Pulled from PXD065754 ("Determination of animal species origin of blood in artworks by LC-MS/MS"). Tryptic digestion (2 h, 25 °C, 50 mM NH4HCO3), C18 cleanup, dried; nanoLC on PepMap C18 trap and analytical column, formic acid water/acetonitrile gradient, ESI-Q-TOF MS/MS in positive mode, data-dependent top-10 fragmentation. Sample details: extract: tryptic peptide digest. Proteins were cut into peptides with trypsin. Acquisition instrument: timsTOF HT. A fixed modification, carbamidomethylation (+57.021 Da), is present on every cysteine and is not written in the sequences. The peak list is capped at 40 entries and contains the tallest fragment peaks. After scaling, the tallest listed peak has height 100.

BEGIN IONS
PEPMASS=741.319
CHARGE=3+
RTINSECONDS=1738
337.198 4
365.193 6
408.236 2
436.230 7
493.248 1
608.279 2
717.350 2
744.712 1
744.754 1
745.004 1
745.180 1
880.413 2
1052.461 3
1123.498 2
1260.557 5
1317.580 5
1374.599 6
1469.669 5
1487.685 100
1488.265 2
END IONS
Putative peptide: KYSNPSNCYSGESQAICEK, 60%
Observed mass: 2220.935 Da
Ions assigned:
  493.248 b4